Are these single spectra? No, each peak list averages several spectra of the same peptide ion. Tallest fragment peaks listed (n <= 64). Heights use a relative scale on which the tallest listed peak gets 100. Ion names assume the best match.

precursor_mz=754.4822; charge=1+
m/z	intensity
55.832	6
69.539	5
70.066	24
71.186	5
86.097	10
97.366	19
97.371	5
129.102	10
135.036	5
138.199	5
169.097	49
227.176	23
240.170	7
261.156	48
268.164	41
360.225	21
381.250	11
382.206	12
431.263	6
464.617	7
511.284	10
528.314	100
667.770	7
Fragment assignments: [(261.156, "y2 +NK"), (360.225, "y3 +V"), (431.263, "y4 +A"), (528.314, "y5 +P"), (227.176, "b2 +IL"), (129.102, "y1-H2O"), (511.284, "y5-NH3"), (169.097, "internal-PA"), (268.164, "internal-PAV"), (381.250, "internal-LPAV"), (382.206, "internal-PAVN"), (70.066, "imm P"), (86.097, "imm L/I")]
Candidate peptides:
* ILPAVNK (0.99)
Formula: C35H63N9O9
Monoisotopic mass: 753.4749 Da
Bond coverage: 4 of 6
Organism: Escherichia coli
Order not fixed by the main ion series: N6-K7

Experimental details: Sample: Escherichia coli. Fragment ions were generated by HCD.